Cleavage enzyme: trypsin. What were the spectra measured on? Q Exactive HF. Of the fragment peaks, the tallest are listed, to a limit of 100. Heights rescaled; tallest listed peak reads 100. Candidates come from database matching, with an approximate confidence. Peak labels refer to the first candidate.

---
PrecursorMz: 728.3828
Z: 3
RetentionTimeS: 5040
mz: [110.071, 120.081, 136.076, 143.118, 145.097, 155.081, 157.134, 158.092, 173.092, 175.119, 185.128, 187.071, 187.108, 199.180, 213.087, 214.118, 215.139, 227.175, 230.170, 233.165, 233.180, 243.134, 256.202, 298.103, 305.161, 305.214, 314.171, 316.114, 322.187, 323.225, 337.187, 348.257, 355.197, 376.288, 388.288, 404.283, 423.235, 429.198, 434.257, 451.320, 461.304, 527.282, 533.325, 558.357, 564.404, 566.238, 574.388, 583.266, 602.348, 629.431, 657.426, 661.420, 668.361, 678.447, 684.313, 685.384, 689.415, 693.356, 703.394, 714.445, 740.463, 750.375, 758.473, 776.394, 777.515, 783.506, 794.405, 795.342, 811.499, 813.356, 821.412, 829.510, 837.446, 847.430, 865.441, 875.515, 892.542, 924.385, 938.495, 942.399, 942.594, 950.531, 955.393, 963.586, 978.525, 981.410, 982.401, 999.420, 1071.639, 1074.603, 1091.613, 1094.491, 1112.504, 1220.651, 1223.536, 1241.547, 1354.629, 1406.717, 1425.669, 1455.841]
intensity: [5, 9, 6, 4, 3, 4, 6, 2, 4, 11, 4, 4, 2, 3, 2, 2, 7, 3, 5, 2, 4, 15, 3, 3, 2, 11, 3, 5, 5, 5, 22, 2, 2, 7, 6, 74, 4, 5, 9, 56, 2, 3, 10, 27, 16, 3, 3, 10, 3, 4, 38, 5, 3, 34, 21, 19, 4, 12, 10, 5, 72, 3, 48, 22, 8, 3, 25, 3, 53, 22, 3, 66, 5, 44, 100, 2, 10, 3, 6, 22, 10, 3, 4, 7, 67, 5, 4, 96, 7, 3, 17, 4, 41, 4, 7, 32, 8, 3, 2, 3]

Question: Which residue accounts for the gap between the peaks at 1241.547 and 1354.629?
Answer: Between the peaks lies a gap of 113.082, matching leucine or isoleucine (L/I), for which the residue mass is 113.084.

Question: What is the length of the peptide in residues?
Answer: Residues: 17.

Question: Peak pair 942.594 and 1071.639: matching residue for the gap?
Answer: Between the peaks lies a gap of 129.045, matching glutamate (E), for which the residue mass is 129.043.

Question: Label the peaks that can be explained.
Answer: 120.08 imm(F) | 145.10 internal TA-CO | 155.08 internal PG | 157.13 internal AI-CO | 158.09 y(1)-NH3 | 173.09 internal TA | 175.12 y(1) | 185.13 internal AI | 187.07 internal GE | 215.14 internal IE-CO | 243.13 internal IE | 298.10 internal GEE-H2O | 305.16 y(2)-NH3 | 305.21 intact tag | 314.17 internal AIE | 316.11 internal GEE | 322.19 y(2) | 355.20 internal PGVT | 376.29 a(1) | 404.28 b(1) | 423.24 y(3) | 429.20 internal ELGE | 558.36 b(3) | 566.24 y(4)-NH3 | 583.27 y(4) | 629.43 a(4) | 657.43 b(4) | 684.31 y(5) | 740.46 b(5)-H2O | 758.47 b(5) | 795.34 y(6)-H2O | 811.50 b(6)-H2O | 813.36 y(6) | 829.51 b(6) | 924.39 y(7)-H2O | 942.40 y(7) | 942.59 b(7) | 981.41 y(8)-H2O | 982.40 y(8)-NH3 | 999.42 y(8) | 1071.64 b(8) | 1094.49 y(9)-H2O | 1112.50 y(9) | 1223.54 y(10)-H2O | 1241.55 y(10) | 1354.63 y(11) | 1425.67 y(12)

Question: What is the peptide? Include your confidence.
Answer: (tmtpro)-VPGVTAIELGEETC(cam)TFR (99%)

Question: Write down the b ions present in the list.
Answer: b1, b3, b4, b5, b6, b7 and b8.

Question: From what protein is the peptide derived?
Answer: FMR1 autosomal homolog 2 (Fxr2, A0A8J8YNR6), residues 331 to 347 (not unique: other genes encoding it, 1).

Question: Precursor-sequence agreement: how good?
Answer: From the calculated m/z, 728.3828, an error of +0.1 ppm follows.